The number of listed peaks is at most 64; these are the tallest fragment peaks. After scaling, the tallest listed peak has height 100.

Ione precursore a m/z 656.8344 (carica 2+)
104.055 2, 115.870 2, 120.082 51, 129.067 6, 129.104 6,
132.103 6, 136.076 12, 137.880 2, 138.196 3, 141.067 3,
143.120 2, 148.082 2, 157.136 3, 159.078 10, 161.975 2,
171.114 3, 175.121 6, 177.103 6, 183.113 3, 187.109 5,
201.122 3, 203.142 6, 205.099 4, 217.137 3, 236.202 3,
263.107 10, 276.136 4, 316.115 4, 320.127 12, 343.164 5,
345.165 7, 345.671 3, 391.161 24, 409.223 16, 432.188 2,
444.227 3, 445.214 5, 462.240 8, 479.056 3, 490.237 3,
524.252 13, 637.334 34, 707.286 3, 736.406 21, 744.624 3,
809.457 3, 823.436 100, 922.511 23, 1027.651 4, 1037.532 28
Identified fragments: 175.121 (y1 +R), 409.223 (y3 +YA), 524.252 (y4 +D), 637.334 (y5 +L), 736.406 (y6 +V), 823.436 (y7 +S), 922.511 (y8 +V), 1037.532 (y9 +D), 129.067 (b2 +AG), 276.136 (b3 +F), 391.161 (b4 +D), 490.237 (b5 +V), 462.240 (a5), 177.103 (internal-GF-28), 187.109 (internal-VS), 205.099 (internal-GF), 263.107 (internal-FD), 320.127 (internal-GFD), 120.082 (imm(F)), 136.076 (imm(Y))
Interpretation: AGFDVSVLDYAR (0.99)
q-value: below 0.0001
Source protein: Methyltransferase type 11 (C3Y92_01745, A0A4P6HFY9)
Protein positions: 217-228
Observed mass: 1311.654 Da
Stretches of unproven order: A1-G2, Y10-A11

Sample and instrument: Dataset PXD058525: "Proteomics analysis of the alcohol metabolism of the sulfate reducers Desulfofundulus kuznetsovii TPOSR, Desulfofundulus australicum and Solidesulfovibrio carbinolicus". Conditions of this sample: material: cells; genotype: wild type; treatment: electron donor: methanol; dose: 20 mM; medium: sulfate basal medium with cobalt and vitamin B12; time: mid-exponential phase. The proteins had been digested by trypsin. Instrument: Orbitrap Exploris 480, HCD.